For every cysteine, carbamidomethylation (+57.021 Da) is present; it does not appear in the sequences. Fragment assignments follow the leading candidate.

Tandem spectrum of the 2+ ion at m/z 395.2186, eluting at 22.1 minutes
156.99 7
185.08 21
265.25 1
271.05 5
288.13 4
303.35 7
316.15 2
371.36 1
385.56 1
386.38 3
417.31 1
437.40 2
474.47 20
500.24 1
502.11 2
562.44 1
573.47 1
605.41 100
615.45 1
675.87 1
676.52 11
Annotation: b2 = 185.08, y2-NH3 = 271.05, y5++ = 303.35, b3 = 316.15, parent-H2O++ = 386.38, y3 = 417.31, y4 = 474.47, y5 = 605.41, y6 = 676.52
Candidate: IAMGEIR
Confidence: almost certain
Modified residues: none; Formula: C33H60N10O10S; Precursor error: +1.5 ppm; Cleavages seen: 4 of 6; Neutral mass: 788.423 Da

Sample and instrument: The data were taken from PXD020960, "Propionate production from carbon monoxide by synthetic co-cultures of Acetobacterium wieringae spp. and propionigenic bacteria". Species listed for the study: Acetobacterium wieringae and Anaerotignum neopropionicum DSM 3847. Experimental condition: strain: Acetobacterium wieringae strain JM + Anaerotignum neopropionicum DSM 3847; material: cell pellet; treatment: carbon monoxide with 20 mM acetate; medium: basal medium with 1 mM formate, 0.1 g/L yeast extract, 20 mM acetate, CO/N2/CO2 (50:30:20) headspace; time: day 15; extract: SDS lysate, in-gel trypsin digest; fraction: gel slice 3. Cleaved with trypsin. Setup: LTQ Orbitrap, CID. Fragments were measured at unit resolution, so match them within 0.5 m/z.